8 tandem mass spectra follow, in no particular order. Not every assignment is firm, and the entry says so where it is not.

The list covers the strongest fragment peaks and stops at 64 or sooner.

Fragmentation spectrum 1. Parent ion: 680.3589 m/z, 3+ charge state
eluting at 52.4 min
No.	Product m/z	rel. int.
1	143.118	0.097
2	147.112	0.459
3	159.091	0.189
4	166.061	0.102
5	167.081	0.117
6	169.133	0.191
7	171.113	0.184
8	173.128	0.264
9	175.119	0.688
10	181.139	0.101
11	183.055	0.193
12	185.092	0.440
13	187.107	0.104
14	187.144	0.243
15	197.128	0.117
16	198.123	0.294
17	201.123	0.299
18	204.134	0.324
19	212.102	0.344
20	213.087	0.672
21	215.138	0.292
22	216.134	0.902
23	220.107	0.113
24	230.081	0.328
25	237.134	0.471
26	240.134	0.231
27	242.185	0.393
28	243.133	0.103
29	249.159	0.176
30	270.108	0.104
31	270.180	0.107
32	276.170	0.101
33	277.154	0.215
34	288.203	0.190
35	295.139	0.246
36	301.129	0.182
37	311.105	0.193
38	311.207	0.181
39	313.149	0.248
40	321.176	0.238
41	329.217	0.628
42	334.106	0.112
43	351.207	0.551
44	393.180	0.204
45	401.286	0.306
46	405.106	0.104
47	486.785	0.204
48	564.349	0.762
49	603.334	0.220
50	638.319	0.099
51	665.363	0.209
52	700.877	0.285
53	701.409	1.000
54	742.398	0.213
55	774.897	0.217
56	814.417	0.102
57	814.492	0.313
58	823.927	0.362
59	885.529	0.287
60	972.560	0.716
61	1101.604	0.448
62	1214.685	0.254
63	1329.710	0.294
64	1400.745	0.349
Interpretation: SKIYM(ox)ADLESALHYILR
How sure: high, 99%
Peak annotations:
- 701.409: y5
- 216.134: b2
- 564.349: y4
- 972.560: y8
- 175.119: y1
- 329.217: b3
- 351.207: y5++
- 1101.604: y9
- 242.185: int KI
- 1400.745: y12
- 814.492: y6
- 401.286: y3
- 1329.710: y11
- 198.123: b2-H2O
- 215.138: int LE-CO
- 885.529: y7
- 700.877: y12++
- 1214.685: y10
- 277.154: int IY
- 665.363: y11++
- 486.785: y8++
- 311.105: int YM(ox)
- 288.203: y2
- 301.129: int HY
- 311.207: b3-H2O
- 249.159: int IY-CO
- 334.106: int M(ox)AD
- 243.133: int LE

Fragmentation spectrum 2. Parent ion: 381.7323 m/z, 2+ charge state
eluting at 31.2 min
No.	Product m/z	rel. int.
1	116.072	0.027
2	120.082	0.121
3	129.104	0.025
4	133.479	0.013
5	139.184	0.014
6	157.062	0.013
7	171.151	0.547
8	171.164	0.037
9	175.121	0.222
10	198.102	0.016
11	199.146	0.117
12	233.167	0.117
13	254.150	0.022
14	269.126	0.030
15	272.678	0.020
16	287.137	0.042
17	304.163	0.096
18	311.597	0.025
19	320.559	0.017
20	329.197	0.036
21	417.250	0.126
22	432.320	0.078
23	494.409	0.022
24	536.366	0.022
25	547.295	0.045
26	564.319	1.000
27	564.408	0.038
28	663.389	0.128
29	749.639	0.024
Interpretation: VVFIER
How sure: fairly high, 95%
Peak annotations:
- 564.319: y4
- 171.151: a2
- 175.121: y1
- 663.389: y5
- 417.250: y3
- 120.082: Imm-F
- 199.146: b2
- 304.163: y2
- 547.295: y4-NH3
- 287.137: y2-NH3

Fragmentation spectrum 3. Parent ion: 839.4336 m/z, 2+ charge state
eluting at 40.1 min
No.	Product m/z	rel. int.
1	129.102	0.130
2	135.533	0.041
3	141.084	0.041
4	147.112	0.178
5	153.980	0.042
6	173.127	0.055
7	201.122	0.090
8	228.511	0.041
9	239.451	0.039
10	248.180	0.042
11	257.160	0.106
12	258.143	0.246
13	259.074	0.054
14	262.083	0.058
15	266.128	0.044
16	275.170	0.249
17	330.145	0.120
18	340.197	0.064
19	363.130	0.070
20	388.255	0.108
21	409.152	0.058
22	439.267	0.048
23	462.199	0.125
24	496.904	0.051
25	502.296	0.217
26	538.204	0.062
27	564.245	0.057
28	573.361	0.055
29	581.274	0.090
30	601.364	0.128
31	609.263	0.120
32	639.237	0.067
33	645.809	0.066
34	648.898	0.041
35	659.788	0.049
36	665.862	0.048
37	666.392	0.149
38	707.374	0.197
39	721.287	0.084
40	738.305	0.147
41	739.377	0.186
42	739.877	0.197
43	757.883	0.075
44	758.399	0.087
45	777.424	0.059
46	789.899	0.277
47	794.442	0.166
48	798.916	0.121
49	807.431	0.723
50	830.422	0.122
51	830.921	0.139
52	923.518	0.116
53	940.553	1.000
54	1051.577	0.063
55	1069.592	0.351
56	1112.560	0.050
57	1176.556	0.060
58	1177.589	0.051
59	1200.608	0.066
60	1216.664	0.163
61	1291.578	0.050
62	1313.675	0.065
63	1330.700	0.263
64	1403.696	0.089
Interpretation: VTM(ox)NFEPNKVNIQK
How sure: high, 99%
Peak annotations:
- 940.553: y8
- 807.431: parent-CH4SO++
- 1069.592: y9
- 789.899: y13++
- 1330.700: y11
- 275.170: y2
- 258.143: y2-NH3
- 502.296: y4
- 739.877: y12++ isotope
- 707.374: y12-CH4SO++
- 739.377: y12++
- 147.112: y1
- 1216.664: y10
- 666.392: int PNKVNI
- 738.305: b6
- 830.921: parent-NH3++
- 129.102: y1-H2O
- 601.364: y5
- 462.199: b4
- 830.422: parent-H2O++
- 330.145: b3-H2O
- 609.263: b5
- 923.518: y8-NH3
- 388.255: y3
- 257.160: y2-H2O
- 201.122: b2
- 581.274: a5
- 1403.696: b12
- 721.287: b6-NH3
- 363.130: int TM(ox)N
- 645.809: b11++
- 1313.675: y11-NH3
- 340.197: int PNK
- 1051.577: y9-H2O
- 1176.556: b10
- 409.152: int M(ox)NF
- 262.083: int M(ox)N
- 173.127: a2
- 665.862: y11++
- 439.267: int PNKV

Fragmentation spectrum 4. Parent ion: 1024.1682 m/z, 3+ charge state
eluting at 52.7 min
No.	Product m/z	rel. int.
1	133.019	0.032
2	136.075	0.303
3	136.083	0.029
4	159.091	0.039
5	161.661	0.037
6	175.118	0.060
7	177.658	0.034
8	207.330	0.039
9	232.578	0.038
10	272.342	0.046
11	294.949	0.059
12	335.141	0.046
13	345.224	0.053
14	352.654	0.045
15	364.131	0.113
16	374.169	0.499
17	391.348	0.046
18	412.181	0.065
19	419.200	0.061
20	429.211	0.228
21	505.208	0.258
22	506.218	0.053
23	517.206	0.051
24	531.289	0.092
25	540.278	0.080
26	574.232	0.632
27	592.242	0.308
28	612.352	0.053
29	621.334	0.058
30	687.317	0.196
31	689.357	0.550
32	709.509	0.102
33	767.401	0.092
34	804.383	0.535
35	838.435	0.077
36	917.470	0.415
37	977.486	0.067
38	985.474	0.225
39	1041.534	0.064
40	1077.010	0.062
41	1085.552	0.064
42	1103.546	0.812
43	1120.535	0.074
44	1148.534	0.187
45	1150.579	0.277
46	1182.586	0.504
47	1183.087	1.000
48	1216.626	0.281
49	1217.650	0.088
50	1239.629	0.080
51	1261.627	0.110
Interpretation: Q(deam)VYMSLPQGEKVQAMYIWIDGTGEGLR
How sure: medium, 65%
Competing matches: QVYMSLPQGEKVQ(deam)AMYIWIDGTGEGLR - very low, 20%
Positional isomers that this scan does not fully resolve.
Peak annotations (first sequence):
- 1103.546: y10
- 689.357: y7
- 804.383: y8
- 374.169: b3-H2O
- 917.470: y9
- 592.242: b5-H2O
- 136.075: Imm-Y
- 1216.626: y11
- 505.208: b4-H2O
- 531.289: y5
- 540.278: int PQGEK
- 412.181: int PQGE
- 175.118: y1
- 345.224: y3
- 159.091: Imm-W

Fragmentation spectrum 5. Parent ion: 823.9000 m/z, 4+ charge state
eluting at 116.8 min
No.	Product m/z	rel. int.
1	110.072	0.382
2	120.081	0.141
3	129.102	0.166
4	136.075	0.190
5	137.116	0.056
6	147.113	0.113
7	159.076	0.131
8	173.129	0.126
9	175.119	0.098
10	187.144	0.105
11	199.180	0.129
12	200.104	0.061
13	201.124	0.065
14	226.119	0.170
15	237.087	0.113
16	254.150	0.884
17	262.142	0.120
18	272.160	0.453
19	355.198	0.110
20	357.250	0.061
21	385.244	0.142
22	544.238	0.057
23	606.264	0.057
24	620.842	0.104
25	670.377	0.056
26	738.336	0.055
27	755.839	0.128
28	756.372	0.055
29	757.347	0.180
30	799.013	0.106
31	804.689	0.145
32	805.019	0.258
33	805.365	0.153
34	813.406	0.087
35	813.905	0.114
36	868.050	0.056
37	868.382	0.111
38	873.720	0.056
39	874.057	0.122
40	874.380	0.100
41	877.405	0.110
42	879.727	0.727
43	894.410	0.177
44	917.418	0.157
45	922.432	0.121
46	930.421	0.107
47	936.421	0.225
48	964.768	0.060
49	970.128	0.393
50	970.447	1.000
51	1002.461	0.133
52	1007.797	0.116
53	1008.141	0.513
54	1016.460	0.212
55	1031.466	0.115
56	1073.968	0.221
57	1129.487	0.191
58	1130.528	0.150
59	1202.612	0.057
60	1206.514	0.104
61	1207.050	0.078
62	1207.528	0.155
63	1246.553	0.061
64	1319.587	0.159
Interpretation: ASLLTGLPQHQNGMYGLHQDVHHFNSFDK via the M+1 peak
How sure: low, 45%
Competing matches: ASLLTGLPQHQN(deam)GMYGLHQDVHHFNSFDK - low, 40%
Peak annotations (first sequence):
- 254.150: b3-H2O
- 272.160: b3
- 110.072: Imm-H
- 1016.460: y17++
- 136.075: Imm-Y
- 757.347: y6
- 894.410: y7
- 129.102: y1-H2O
- 1130.528: y9
- 385.244: b4
- 120.081: Imm-F
- 159.076: b2
- 755.839: y12++
- 922.432: y15++
- 262.142: y2
- 1031.466: y8
- 147.113: y1
- 357.250: a4

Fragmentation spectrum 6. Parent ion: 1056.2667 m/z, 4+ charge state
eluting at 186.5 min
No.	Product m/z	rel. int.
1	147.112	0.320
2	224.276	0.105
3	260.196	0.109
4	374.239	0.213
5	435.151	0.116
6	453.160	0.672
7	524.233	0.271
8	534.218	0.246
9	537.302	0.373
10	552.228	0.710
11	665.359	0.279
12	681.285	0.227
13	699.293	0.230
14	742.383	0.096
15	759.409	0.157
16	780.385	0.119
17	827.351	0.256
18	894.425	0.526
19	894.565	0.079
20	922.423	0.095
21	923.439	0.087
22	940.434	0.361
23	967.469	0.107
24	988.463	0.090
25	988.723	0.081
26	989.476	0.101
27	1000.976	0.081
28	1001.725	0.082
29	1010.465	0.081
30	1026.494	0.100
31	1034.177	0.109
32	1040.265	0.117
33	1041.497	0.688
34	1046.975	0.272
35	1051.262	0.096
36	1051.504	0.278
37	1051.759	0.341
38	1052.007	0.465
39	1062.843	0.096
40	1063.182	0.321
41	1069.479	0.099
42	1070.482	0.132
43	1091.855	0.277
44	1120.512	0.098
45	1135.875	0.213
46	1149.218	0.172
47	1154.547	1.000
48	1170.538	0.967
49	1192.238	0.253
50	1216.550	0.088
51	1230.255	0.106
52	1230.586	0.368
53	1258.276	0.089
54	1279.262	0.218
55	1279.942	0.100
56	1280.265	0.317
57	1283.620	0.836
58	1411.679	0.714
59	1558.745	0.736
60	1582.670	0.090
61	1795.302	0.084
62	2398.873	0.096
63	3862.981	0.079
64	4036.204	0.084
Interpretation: (carb)-GEHGFIGC(cam)RKVTGTLDANRSSYDVFQLEFNDGAYNIK
How sure: fairly high, 85%
Peak annotations:
- 1170.538: y10
- 1283.620: y11
- 1558.745: y13
- 1411.679: y12
- 1041.497: y9
- 453.160: int SSYD
- 894.425: y8
- 1052.007: parent-H2O++++ isotope
- 537.302: y4
- 1051.759: parent-H2O++++
- 147.112: y1
- 665.359: y6
- 1046.975: y18-NH3++
- 374.239: y3
- 780.385: y7
- 260.196: y2

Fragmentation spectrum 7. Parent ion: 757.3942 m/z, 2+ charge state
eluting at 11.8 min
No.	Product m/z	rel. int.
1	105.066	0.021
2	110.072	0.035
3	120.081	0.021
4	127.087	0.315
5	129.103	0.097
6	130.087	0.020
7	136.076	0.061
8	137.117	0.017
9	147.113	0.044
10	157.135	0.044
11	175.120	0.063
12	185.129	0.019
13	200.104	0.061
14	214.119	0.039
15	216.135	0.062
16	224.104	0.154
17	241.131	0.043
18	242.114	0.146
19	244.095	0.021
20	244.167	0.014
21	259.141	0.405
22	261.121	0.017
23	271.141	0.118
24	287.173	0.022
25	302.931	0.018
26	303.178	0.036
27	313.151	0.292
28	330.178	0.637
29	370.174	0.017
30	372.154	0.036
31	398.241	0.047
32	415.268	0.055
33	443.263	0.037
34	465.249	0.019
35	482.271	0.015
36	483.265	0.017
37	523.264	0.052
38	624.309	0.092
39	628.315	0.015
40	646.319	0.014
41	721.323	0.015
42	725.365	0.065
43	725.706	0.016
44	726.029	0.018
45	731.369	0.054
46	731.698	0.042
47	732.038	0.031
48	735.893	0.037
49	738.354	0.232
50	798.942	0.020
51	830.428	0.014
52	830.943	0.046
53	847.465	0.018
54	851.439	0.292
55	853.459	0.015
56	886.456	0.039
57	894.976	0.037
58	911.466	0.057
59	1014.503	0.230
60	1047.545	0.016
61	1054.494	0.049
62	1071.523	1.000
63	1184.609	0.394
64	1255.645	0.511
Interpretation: (carb)-SKAIGYLNTGYQR
How sure: high, 98%
Peak annotations:
- 1071.523: y9
- 330.178: b3
- 1255.645: y11
- 259.141: b2
- 1184.609: y10
- 851.439: y7
- 313.151: b3-NH3
- 738.354: y6
- 1014.503: y8
- 242.114: b2-NH3
- 624.309: y5
- 175.120: y1
- 136.076: Imm-Y
- 415.268: a4
- 523.264: y4
- 1054.494: y9-NH3
- 157.135: int AI-CO
- 241.131: b2-H2O
- 443.263: b4
- 303.178: y2
- 185.129: int AI
- 482.271: b5-H2O
- 721.323: y6-NH3
- 646.319: b6-NH3

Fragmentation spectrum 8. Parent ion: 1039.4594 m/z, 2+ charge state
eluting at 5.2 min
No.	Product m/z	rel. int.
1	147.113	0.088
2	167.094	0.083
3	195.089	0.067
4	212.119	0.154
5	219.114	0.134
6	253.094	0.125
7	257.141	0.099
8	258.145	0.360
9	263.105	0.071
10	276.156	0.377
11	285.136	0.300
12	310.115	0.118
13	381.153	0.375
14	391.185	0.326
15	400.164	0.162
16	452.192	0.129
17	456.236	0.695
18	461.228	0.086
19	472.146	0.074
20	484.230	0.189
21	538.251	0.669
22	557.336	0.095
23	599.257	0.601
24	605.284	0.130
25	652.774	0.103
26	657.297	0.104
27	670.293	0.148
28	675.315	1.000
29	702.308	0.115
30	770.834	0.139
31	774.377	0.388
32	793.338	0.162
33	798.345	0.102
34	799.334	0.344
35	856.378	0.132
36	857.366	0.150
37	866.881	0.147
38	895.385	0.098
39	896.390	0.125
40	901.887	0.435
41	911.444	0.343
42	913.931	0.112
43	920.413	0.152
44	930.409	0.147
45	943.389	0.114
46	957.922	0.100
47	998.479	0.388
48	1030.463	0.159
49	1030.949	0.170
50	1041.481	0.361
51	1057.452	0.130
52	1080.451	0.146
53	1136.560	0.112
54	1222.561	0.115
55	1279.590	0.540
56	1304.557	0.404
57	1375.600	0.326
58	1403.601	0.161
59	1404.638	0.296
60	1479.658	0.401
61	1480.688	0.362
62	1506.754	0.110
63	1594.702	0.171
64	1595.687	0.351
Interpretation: FAAGHDAEGSHSHVHFDEK
How sure: high, 99%
Peak annotations:
- 675.315: y5
- 456.236: a5
- 538.251: y4
- 599.257: b6
- 1279.590: y11
- 901.887: b17++
- 1304.557: b13
- 1479.658: y13
- 774.377: y6
- 998.479: y8
- 276.156: y2
- 381.153: int AGHD
- 258.145: y2-H2O
- 799.334: b8
- 911.444: y7
- 391.185: y3
- 285.136: int HF
- 484.230: b5
- 1594.702: y14
- 1030.949: parent-NH3++
- 400.164: int HFD
- 1403.601: b14
- 1030.463: parent-H2O++
- 857.366: y15-H2O++
- 670.293: b7
- 930.409: y17++
- 1080.451: b11
- 770.834: b15++
- 219.114: b2
- 253.094: int HD
- 310.115: int GHD
- 1222.561: y10
- 702.308: b14++
- 943.389: b10
- 657.297: y5-H2O
- 652.774: b13++
- 257.141: int HF-CO
- 147.113: y1
- 461.228: int HSHV
- 167.094: int GH-CO
- 263.105: int FD
- 195.089: int GH

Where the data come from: Species of origin: Homo sapiens. Protease used: trypsin. The experiment used HCD for fragmentation.